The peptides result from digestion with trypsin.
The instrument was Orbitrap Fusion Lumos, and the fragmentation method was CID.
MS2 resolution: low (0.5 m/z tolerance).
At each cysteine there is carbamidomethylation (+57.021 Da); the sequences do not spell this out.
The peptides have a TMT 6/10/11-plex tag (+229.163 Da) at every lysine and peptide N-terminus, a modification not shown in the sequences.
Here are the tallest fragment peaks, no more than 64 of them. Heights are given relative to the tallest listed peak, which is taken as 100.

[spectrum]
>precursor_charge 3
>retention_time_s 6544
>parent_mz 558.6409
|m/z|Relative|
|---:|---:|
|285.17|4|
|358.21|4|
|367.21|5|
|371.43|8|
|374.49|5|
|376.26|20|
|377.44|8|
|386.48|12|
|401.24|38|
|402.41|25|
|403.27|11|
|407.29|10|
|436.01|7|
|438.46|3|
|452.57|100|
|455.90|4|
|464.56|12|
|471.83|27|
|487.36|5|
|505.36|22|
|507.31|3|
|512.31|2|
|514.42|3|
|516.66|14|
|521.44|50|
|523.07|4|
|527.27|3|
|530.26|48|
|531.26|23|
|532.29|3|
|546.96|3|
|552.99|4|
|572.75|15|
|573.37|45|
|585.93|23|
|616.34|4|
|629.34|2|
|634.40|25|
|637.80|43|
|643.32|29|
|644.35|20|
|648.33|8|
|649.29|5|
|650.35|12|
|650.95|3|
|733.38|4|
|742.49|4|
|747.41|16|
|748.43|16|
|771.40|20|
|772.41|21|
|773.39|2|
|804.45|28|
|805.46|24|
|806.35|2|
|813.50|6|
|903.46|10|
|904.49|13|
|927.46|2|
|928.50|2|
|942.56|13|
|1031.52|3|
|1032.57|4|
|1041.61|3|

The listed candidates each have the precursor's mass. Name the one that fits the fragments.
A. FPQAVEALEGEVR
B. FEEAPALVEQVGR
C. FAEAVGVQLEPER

Answer: C
b and y ions matched in the spectrum: 5 for A, 3 for B and 15 for C.

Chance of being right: 99%
Ions assigned: 386.48 -> y6++ | 401.24 -> y3 | 452.57 -> b7++ | 464.56 -> y8++ | 507.31 -> b8-H2O++ | 512.31 -> y4-H2O | 516.66 -> b8++ | 530.26 -> y4 | 572.75 -> b9++ | 637.80 -> b10++ | 643.32 -> y5 | 648.33 -> b4 | 747.41 -> b5 | 771.40 -> y6 | 804.45 -> b6 | 903.46 -> b7 | 927.46 -> y8 | 1031.52 -> b8